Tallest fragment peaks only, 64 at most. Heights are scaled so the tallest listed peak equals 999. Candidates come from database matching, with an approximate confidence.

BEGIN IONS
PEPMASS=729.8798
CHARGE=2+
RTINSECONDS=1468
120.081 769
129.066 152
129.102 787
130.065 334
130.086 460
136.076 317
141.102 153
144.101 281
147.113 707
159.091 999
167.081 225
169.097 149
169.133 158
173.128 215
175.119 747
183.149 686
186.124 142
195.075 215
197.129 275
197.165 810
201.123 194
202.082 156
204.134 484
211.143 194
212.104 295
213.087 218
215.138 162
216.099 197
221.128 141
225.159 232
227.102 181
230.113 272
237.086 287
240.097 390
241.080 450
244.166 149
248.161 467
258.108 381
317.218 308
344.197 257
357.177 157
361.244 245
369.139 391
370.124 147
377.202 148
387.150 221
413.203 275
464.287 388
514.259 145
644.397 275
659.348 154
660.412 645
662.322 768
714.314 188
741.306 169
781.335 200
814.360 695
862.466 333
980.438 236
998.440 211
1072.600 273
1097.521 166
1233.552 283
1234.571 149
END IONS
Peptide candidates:
1) QEEPISDPVFLGK	0.99
Modified residues: none
Molecular formula: C66H103N15O22
Monoisotopic mass: 1457.7402 Da
Bonds covered: 8 of 12
Protein's organism: Mus musculus
Annotated peaks:
m/z 147.113: y1
m/z 204.134: y2
m/z 317.218: y3
m/z 464.287: y4
m/z 660.412: y6
m/z 862.466: y8
m/z 1072.600: y10
m/z 258.108: b2
m/z 387.150: b3
m/z 129.102: y1-H2O
m/z 130.086: y1-NH3
m/z 186.124: y2-H2O
m/z 240.097: b2-H2O
m/z 241.080: b2-NH3
m/z 369.139: b3-H2O
m/z 370.124: b3-NH3
m/z 781.335: b7-H2O
m/z 230.113: a2
m/z 344.197: int(PVF)
m/z 413.203: int(PISD)
m/z 120.081: imm. F

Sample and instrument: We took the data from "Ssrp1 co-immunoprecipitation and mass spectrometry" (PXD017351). The sample comes from Mus musculus. Sample conditions: strain: E14 embryonic stem cells; material: cells; treatment: control: 3HA tag only (empty pCAG-3HA); extract: anti-HA immunoprecipitation. Digestion: trypsin. Precursors were fragmented using HCD; instrument: Q Exactive.